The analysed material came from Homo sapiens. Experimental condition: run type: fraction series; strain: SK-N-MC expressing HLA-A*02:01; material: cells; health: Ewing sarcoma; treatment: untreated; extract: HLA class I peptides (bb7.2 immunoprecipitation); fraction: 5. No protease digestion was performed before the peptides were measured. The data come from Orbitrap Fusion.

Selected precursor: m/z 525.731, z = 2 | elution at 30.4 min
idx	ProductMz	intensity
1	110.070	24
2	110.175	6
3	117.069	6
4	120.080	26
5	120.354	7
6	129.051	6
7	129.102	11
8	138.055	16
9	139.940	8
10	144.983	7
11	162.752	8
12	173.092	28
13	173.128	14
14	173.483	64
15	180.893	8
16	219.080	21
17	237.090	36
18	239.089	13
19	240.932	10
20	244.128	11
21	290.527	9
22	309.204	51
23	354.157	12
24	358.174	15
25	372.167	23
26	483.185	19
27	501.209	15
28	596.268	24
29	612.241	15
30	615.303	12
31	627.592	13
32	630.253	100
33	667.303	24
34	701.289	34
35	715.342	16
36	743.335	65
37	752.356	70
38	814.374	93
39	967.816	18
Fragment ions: y2 +M[Oxidation]A at 237.090, b3 +FSH at 372.167, b4 +E at 501.209, b5 +E at 630.253, b6 +I at 743.335, b7 +A at 814.374, y2-CH4SO at 173.092, y2-H2O at 219.080, y3-CH4SO at 244.128, y6-CH4SO at 615.303, y7-CH4SO at 752.356, b3-H2O at 354.157, b5-H2O at 612.241, a6 at 715.342, SHEE internal at 483.185, imm(H) at 110.070, imm(F) at 120.080
Rank 1: FSHEEIAM[Oxidation]A
Confidence in the match: 0.99
Runners-up: none found
Formula: C45H67N11O16S
Explained intensity: 61%
Bonds covered: 5 of 8
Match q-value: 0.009
Protein's organism: Homo sapiens
Measured neutral mass: 1049.447 Da
Order not shown by the fragments: F1-H3, M8-A9